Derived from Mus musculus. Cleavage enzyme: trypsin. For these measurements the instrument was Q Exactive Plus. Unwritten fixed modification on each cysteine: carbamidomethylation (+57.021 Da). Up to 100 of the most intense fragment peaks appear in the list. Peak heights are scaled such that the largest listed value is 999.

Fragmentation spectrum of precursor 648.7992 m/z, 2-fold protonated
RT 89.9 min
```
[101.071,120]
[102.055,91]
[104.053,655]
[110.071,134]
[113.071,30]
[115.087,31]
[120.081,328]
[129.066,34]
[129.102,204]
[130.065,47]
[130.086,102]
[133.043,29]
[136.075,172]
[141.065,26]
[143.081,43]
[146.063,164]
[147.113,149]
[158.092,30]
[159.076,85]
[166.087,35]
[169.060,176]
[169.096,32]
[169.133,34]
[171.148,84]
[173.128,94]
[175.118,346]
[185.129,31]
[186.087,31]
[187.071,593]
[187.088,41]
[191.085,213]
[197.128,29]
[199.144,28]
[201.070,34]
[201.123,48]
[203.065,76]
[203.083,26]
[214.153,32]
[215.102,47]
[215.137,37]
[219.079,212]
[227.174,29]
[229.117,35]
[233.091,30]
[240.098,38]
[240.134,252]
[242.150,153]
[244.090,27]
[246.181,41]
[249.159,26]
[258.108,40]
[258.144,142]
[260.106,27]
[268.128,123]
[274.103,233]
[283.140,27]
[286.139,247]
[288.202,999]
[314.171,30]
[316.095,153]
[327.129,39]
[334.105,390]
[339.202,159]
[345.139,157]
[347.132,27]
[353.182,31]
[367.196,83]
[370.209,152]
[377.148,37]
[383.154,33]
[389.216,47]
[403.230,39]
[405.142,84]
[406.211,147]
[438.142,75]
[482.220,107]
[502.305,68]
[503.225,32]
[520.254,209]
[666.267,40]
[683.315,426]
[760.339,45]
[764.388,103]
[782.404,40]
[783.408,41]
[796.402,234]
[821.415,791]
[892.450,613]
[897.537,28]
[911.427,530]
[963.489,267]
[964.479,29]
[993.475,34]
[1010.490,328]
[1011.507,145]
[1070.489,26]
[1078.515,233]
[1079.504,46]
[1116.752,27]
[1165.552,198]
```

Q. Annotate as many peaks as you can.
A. y1 175.118, y2 288.202, y3 403.230, y6 764.388, y7 821.415, y8 892.450, y9 963.489, y10 1078.515, y11 1165.552, b2 219.079, b3 334.105, b4 405.142, y1-NH3 158.092, b2-H2O 201.070, b3-H2O 316.095, a2 191.085, a4 377.148, AG-CO internal 101.071, AA-CO internal 115.087, AG internal 129.066, AA internal 143.081, DA-CO internal 159.076, DA internal 187.071, DI-CO internal 201.123, SD internal 203.065, VD internal 215.102, DI internal 229.117, AGD internal 244.090, DAA internal 258.108, SDA internal 274.103, SDAA internal 345.139, immonium M 104.053, immonium F 120.081

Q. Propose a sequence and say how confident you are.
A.
1. MSDAAGDFVDIR, 99%

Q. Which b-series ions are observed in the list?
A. b2, b3 and b4.

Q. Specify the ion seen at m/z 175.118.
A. The ion observed at m/z 175.118 is y1. It represents the last residue (R), charge 1+.

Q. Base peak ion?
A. m/z: 288.202 | Ion: y2 | Description: the last 2 residues (IR), charge 1+

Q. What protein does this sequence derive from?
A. Unconventional prefoldin RPB5 interactor (Uri1, Q3TLD5), residues 149 to 160.